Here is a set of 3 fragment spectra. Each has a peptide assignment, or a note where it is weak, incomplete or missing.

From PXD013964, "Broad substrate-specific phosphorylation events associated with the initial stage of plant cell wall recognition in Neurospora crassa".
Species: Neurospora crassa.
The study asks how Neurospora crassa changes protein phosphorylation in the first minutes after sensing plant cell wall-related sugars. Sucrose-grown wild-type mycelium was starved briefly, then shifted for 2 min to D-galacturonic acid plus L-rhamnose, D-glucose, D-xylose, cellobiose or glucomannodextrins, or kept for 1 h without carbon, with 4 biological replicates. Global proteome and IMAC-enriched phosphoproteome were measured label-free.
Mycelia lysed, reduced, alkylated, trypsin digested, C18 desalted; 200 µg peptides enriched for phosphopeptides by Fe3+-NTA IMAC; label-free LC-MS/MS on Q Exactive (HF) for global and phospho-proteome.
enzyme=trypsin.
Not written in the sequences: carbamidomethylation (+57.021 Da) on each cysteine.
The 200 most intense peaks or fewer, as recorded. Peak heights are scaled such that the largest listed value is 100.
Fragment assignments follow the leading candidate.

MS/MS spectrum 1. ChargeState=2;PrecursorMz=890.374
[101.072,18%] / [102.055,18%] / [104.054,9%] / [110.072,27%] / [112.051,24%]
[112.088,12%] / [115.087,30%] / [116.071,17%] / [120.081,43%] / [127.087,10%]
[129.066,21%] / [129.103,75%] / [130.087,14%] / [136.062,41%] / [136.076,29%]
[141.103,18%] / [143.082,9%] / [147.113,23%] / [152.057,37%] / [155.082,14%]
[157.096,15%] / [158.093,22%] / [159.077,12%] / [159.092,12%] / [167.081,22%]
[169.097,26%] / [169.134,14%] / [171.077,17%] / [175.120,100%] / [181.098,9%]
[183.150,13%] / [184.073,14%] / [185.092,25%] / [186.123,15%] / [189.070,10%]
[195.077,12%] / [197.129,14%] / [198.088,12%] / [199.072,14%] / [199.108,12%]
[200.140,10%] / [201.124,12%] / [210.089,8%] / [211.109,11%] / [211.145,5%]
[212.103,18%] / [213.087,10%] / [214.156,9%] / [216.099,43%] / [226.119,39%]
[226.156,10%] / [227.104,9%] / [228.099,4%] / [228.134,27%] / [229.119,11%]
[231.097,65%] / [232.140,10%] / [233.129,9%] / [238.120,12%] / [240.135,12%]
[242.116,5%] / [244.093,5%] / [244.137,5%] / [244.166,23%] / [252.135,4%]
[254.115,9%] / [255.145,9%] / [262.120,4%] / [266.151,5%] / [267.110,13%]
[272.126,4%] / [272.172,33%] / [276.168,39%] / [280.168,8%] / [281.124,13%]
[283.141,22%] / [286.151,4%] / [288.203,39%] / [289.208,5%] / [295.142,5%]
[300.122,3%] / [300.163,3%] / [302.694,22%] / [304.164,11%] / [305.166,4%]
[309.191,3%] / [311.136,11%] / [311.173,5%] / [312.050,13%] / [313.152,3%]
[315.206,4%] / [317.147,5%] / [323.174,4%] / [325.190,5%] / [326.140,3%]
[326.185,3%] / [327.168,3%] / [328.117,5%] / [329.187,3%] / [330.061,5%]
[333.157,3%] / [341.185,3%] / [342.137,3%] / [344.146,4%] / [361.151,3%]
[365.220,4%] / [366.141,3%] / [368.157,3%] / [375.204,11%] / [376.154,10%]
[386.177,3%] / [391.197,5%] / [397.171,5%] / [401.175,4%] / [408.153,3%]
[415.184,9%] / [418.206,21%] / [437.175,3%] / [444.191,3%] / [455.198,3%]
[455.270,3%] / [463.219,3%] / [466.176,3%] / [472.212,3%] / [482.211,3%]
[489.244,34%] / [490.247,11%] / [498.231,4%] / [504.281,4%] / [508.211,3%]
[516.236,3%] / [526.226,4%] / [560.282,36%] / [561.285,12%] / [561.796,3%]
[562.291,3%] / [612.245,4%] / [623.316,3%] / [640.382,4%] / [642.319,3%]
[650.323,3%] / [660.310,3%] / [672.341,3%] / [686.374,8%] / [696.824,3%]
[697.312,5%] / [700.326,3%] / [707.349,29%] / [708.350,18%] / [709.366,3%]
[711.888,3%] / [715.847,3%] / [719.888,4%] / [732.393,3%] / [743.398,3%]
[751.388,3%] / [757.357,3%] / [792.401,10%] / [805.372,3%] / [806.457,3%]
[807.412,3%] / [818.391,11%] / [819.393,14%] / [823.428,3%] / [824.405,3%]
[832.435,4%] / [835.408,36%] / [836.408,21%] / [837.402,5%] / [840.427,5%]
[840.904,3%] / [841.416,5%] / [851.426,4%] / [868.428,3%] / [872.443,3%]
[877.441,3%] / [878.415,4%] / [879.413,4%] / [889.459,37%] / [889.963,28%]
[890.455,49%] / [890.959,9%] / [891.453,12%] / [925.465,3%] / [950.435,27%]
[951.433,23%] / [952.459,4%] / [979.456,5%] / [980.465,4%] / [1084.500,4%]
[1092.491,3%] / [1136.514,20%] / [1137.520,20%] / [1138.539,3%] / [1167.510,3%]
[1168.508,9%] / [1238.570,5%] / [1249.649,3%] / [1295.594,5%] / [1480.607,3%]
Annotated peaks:
101.072	immonium Q
102.055	immonium E
112.088	immonium R-NH3
120.081	immonium F
158.093	y(1)-NH3
159.092	immonium W
175.120	y(1)
198.088	b(2)-H2O
199.072	b(2)-NH3
216.099	b(2)
286.151	y(2)-H2O
300.122	b(3)-NH3
304.164	y(2)
305.166	y(2) iso1
317.147	b(3)
401.175	y(3)-NH3
418.206	y(3)
472.212	y(4)-NH3
489.244	y(4)
490.247	y(4) iso1
560.282	y(5)
561.285	y(5) iso1
562.291	y(5) iso2
707.349	y(6)
708.350	y(6) iso1
818.391	y(7)-NH3
819.393	y(7)-NH3 iso1
835.408	y(7)
836.408	y(7) iso1
950.435	y(8)
951.433	y(8) iso1
1136.514	y(9)
1137.520	y(9) iso1
Sequences that fit:
1. TNTS[Phospho]GTWDQFAANER picked at isotope +2 [fair]
2. TNTSGT[Phospho]WDQFAANER picked at isotope +2 [speculative]
The fragments leave the site open.

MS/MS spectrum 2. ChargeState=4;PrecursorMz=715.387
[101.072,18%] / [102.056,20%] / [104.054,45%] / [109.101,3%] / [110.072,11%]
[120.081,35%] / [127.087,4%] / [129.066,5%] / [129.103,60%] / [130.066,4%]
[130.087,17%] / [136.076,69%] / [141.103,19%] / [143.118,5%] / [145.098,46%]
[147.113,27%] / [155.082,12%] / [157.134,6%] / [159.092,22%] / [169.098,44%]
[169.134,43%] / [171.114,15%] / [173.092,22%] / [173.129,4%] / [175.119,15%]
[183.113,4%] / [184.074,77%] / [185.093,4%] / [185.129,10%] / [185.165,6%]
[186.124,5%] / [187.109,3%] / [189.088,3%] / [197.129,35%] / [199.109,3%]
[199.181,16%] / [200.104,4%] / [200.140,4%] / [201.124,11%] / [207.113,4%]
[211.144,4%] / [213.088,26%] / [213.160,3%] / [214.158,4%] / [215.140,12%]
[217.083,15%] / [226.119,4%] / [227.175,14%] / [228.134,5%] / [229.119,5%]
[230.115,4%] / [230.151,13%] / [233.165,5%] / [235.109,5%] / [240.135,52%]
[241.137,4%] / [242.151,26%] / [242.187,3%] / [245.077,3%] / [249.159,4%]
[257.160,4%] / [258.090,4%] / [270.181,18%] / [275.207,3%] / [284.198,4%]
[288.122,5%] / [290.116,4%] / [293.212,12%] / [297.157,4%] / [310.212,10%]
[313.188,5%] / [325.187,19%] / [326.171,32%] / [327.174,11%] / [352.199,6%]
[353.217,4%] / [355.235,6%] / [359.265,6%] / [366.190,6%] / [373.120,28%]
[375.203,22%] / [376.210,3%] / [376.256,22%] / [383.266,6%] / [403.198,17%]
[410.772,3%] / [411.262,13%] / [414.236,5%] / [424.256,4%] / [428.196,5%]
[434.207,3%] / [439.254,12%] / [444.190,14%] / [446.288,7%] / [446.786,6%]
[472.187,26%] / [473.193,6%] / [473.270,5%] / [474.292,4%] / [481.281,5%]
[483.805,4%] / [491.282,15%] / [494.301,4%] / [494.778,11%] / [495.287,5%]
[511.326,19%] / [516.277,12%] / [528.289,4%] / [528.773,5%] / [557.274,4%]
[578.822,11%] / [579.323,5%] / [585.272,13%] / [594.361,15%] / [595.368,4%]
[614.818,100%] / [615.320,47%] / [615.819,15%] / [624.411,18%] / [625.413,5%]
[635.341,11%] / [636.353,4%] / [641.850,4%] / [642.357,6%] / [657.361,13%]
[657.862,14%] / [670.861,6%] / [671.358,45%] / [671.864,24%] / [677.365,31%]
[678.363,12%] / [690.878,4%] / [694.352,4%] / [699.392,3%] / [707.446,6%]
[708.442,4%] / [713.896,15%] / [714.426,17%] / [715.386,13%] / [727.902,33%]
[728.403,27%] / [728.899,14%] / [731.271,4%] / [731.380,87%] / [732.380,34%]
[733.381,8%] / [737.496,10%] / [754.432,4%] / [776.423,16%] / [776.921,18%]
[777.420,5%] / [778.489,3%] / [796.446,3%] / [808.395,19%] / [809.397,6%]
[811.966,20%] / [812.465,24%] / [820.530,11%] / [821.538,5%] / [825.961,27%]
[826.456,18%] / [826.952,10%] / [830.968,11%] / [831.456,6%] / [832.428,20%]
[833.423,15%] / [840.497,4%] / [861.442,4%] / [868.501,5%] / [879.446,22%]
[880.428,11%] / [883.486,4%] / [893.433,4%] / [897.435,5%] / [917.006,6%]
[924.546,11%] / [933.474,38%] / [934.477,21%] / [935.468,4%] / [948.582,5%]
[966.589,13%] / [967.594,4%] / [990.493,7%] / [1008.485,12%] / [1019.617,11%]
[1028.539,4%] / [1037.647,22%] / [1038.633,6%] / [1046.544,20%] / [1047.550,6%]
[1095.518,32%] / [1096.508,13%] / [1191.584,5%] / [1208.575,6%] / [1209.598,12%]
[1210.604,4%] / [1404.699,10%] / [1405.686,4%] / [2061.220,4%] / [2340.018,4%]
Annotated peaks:
101.072	immonium Q
104.054	immonium M
129.103	y(1)-H2O
130.087	y(1)-NH3
136.076	immonium Y
143.118	a(2)
147.113	y(1)
171.114	b(2)
200.104	internal-AGA
230.115	internal-TAG
240.135	internal-PAA
241.137	internal-PAA iso1
242.151	internal-GAI
242.187	a(3)
270.181	b(3)
313.188	internal-AGAI
355.235	internal-LQL
359.265	y(3)
366.190	y(6)²⁺
373.120	internal-PCD
383.266	b(4)
403.198	internal-PAAY
472.187	internal-PCDV
473.193	internal-PCDV iso1
474.292	y(4)
494.301	b(5)-NH3
511.326	b(5)
585.272	internal-PCDVI
624.411	b(6)
625.413	b(6) iso1
731.380	y(6)
732.380	y(6) iso1
733.381	y(6) iso2
737.496	b(7)
820.530	b(8)-H2O
821.538	b(8)-H2O iso1
832.428	y(7)
933.474	y(8)
934.477	y(8) iso1
948.582	b(10)-H2O
966.589	b(10)
967.594	b(10) iso1
1019.617	b(11)-H2O
1028.539	y(9)-H2O
1037.647	b(11)
1046.544	y(9)
1047.550	y(9) iso1
1209.598	y(10)
1210.604	y(10) iso1
Sequences that fit:
1. LGVLQLLTAGAIAGMPAAYLTTPCDVIK picked at isotope +1 [good]
Bonds covered: 16 of 27

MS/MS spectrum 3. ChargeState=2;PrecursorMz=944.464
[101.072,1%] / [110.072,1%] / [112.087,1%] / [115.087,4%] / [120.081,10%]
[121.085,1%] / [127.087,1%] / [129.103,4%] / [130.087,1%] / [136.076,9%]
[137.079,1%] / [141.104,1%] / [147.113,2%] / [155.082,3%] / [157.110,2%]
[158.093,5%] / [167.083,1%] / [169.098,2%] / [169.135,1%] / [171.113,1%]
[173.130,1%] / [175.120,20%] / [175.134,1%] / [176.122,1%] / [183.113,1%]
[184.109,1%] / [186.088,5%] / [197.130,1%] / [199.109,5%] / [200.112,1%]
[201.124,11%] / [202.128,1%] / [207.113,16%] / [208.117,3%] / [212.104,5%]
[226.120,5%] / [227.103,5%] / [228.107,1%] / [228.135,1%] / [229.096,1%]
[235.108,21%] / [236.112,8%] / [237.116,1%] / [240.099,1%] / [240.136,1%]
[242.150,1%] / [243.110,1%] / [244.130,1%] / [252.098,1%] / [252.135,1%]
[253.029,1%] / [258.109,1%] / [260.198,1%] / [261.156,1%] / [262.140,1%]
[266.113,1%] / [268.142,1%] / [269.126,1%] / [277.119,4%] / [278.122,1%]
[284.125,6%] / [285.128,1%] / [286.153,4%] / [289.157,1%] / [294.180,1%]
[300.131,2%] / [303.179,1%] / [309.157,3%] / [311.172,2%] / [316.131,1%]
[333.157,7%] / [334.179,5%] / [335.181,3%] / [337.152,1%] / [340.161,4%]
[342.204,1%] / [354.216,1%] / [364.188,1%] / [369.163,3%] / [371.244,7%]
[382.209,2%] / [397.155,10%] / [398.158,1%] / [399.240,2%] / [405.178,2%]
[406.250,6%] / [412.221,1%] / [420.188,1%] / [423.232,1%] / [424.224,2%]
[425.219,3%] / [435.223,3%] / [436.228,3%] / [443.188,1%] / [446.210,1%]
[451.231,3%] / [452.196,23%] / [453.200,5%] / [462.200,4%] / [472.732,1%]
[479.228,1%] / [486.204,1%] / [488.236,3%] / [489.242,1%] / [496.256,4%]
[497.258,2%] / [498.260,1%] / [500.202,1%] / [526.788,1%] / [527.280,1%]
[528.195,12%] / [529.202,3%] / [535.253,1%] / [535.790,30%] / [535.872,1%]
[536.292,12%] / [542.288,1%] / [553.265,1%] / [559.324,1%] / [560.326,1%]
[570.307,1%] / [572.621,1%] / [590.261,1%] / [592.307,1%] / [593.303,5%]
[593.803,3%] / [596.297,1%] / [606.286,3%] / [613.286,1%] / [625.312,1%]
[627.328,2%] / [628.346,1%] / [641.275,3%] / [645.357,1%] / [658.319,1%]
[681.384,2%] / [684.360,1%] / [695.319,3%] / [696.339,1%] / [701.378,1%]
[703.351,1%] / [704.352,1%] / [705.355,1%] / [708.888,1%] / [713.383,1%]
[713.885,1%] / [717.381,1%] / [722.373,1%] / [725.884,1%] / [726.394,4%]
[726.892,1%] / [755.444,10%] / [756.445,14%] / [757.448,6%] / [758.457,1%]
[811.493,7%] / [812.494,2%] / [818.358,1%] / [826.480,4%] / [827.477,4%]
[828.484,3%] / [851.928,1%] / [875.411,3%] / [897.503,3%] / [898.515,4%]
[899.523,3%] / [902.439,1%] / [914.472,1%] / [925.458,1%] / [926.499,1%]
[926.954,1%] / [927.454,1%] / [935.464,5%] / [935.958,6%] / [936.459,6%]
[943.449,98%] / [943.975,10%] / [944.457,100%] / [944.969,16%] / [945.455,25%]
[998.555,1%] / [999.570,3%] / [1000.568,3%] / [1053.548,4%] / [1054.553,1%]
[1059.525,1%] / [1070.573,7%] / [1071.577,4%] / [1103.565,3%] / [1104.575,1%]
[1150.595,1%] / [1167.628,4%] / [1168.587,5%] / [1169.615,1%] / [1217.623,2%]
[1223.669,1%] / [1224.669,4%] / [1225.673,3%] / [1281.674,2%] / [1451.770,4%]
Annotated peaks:
101.072	immonium Q
112.087	immonium R-NH3
120.081	immonium F
121.085	immonium F iso1
157.110	y(1)-H2O
158.093	a(2)
175.120	y(1)
176.122	y(1) iso1
186.088	b(2)
316.131	b(3)-NH3
333.157	b(3)
354.216	y(3)-NH3
371.244	y(3)
405.178	internal-FEQ
462.200	b(4)
526.788	y(10)-H2O²⁺
527.280	y(10)-NH3²⁺
535.790	y(10)²⁺
536.292	y(10)²⁺ iso1
590.261	b(5)
593.303	y(11)²⁺
593.803	y(11)²⁺ iso1
681.384	y(6)-NH3
811.493	y(7)
812.494	y(7) iso1
851.928	y(15)²⁺
935.464	precursor-H2O²⁺
935.958	precursor-H2O²⁺ iso1
936.459	precursor-H2O²⁺ iso2
1053.548	y(10)-NH3
1054.553	y(10)-NH3 iso1
1070.573	y(10)
1071.577	y(10) iso1
Sequences that fit:
1. NAFEQLN[Deamidated]GSDLNGRPVR [firm]
Bonds covered: 9 of 16